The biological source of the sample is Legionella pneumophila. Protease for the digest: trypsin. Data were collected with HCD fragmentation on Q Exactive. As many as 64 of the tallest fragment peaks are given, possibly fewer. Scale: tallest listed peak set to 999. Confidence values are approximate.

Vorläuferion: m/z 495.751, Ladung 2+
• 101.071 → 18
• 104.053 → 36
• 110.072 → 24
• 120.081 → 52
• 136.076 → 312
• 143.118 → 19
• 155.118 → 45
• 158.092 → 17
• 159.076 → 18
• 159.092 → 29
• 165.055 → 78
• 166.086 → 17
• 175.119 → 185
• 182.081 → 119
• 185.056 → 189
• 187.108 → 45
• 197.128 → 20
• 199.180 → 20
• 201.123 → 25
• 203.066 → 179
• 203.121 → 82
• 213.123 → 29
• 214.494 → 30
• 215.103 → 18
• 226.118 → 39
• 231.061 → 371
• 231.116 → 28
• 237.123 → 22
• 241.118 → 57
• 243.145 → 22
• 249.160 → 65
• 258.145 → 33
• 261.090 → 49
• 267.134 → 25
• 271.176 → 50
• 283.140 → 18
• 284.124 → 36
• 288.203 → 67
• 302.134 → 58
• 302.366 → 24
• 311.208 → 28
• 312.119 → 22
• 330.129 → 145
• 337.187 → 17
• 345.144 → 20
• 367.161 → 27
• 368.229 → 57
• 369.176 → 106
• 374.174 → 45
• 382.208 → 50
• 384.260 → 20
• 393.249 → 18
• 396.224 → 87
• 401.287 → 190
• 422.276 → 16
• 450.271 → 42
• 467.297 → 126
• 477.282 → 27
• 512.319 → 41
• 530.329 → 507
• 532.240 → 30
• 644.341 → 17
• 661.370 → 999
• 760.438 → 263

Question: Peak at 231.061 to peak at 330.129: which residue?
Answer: A gap of 99.068 fits valine (V), residue mass 99.068.

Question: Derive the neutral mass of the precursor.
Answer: 989.487 Da, where the mass equals 2 times (m/z − 1.00728).

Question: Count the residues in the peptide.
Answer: The peptide is 8 residues long.

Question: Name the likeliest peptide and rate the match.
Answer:
1) DDVMEILR - 99%

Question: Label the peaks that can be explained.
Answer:
mz,ion
175.119,y1
288.203,y2
401.287,y3
530.329,y4
661.370,y5
760.438,y6
231.061,b2
330.129,b3
158.092,y1-NH3
271.176,y2-NH3
384.260,y3-NH3
512.319,y4-H2O
644.341,y5-NH3
312.119,b3-H2O
203.066,a2
302.134,a3
187.108,DV-CO internal
203.121,VM-CO internal
215.103,DV internal
231.116,VM internal
261.090,ME internal
374.174,MEI internal
104.053,imm(M)

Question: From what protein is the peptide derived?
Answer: Protein HflC (hflC, A0A2S6FBK2), residues 150 to 157; number of other genes with the same peptide: 1.

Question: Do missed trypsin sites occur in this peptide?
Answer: Zero.